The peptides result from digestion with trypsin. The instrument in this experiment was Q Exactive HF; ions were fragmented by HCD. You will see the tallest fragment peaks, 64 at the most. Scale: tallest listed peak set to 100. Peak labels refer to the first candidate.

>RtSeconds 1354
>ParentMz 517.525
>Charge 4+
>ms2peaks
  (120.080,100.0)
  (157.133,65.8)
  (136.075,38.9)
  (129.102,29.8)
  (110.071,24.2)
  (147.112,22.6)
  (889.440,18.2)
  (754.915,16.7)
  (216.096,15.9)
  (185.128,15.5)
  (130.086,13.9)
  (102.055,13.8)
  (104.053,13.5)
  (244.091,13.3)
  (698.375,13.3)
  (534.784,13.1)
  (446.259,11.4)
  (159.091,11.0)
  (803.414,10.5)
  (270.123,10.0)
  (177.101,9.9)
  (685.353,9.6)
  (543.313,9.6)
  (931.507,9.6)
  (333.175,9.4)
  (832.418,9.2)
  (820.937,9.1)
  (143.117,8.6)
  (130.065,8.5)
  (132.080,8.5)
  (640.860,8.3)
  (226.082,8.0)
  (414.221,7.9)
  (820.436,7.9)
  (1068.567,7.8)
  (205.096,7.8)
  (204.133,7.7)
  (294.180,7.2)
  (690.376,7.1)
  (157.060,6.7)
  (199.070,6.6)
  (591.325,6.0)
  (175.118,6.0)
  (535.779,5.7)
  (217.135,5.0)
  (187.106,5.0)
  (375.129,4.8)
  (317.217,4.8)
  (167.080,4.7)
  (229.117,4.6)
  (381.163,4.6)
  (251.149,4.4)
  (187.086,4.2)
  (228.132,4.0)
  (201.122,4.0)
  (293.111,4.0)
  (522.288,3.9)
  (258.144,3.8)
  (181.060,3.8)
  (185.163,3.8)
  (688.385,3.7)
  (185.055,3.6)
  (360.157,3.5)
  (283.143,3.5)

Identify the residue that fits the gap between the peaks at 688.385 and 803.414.
Observed 115.029, residue mass 115.027, matched to aspartate (D).

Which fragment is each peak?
[(147.112, "y1+ +K"), (333.175, "y3+ +GE"), (446.259, "y4+ +L"), (688.385, "y6+ +IE"), (803.414, "y7+ +D"), (931.507, "y8+ +K"), (1068.567, "y9+ +H"), (534.784, "y9++"), (591.325, "y10++ +L"), (640.860, "y11++ +V"), (698.375, "y12++ +D"), (754.915, "y13++ +L"), (820.436, "y14++ +M"), (185.128, "b2+ +AL"), (129.102, "y1-H2O+"), (130.086, "y1-NH3+"), (258.144, "y2-H2O+"), (157.133, "a2+"), (360.157, "int(MLD)"), (375.129, "int(NEM)"), (102.055, "imm. E"), (104.053, "imm. M"), (110.071, "imm. H"), (820.937, "y14++ M+1")]

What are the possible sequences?
1. ALNEMLDVLHKDIELGEK: 99%

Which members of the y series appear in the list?
y1, y3, y4, y6, y7, y8, y9, y10, y11, y12, y13 and y14.

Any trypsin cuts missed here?
The peptide has 1, after K11.

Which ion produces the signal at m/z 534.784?
At m/z 534.784 the ion is y9++, which denotes the last 9 residues (HKDIELGEK), charge 2+.